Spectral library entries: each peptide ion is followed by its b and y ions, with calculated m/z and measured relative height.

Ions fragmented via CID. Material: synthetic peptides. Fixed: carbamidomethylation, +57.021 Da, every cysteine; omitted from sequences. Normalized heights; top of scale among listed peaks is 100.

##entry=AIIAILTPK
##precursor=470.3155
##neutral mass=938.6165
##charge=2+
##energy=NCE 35
185.128=21% [b2], 244.166=12% [y2], 298.213=14% [b3], 345.213=100% [y3], 369.250=18% [b4], 378.255=38% [y7^2], 434.797=2% [y8^2], 458.297=19% [y4],
482.334=23% [b5], 571.381=19% [y5], 595.418=89% [b6], 642.419=36% [y6], 696.465=15% [b7], 755.503=62% [y7]
END

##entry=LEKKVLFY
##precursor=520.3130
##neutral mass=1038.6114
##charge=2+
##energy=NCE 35
182.081=47% [y1], 243.134=37% [b2], 329.150=40% [y2], 356.242=3% [b6^2], 371.229=4% [b3], 399.250=31% [y6^2], 429.776=81% [b7^2], 442.234=3% [y3],
463.771=14% [y7^2], 499.324=5% [b4], 541.302=1% [y4], 598.392=15% [b5], 669.397=24% [y5], 711.476=41% [b6], 797.492=90% [y6], 858.545=100% [b7],
926.535=6% [y7]
END

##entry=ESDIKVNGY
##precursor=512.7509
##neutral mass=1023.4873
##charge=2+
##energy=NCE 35
182.081=18% [y1], 217.082=5% [b2], 239.103=28% [y2], 332.109=3% [b3], 353.146=21% [y3], 404.714=5% [y7^2], 422.214=10% [b8^2], 445.193=5% [b4],
448.230=3% [y8^2], 452.214=13% [y4], 580.309=100% [y5], 672.356=3% [b6], 693.393=5% [y6], 786.399=5% [b7], 808.420=13% [y7], 843.421=8% [b8]
END

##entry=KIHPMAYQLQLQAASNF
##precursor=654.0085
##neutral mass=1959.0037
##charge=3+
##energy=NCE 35
280.129=10% [y2], 367.161=5% [y3], 421.223=10% [b7^2], 485.252=20% [b8^2], 509.235=10% [y5], 541.794=35% [b9^2], 605.824=30% [b10^2], 637.294=15% [y6],
662.366=15% [b11^2], 726.395=40% [b12^2], 750.378=10% [y7], 761.914=45% [b13^2], 797.432=100% [b14^2], 841.439=70% [b7], 878.437=10% [y8], 991.521=10% [y9]
END

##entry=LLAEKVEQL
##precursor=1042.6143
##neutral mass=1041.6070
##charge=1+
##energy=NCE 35
427.255=13% [b4], 488.271=1% [y4], 555.350=19% [b5], 616.366=14% [y5], 654.419=84% [b6], 745.409=15% [y6], 783.461=70% [b7], 816.446=21% [y7],
911.520=100% [b8], 929.530=5% [y8]
END

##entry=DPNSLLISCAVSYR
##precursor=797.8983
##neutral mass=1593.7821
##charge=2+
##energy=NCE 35
327.130=3% [b3], 338.182=9% [y2], 414.162=5% [b4], 425.214=47% [y3], 524.283=16% [y4], 527.246=15% [b5], 534.779=1% [y9^2], 591.321=2% [y10^2],
595.320=13% [y5], 634.837=3% [y11^2], 640.330=53% [b6], 691.858=5% [y12^2], 740.385=6% [y13^2], 753.414=64% [b7], 755.350=32% [y6], 840.446=17% [b8],
842.383=100% [y7], 955.467=63% [y8], 1000.477=5% [b9], 1068.551=61% [y9], 1071.514=12% [b10], 1170.582=39% [b11], 1181.635=12% [y10], 1257.614=7% [b12],
1268.667=7% [y11], 1382.710=1% [y12], 1420.678=4% [b13]
END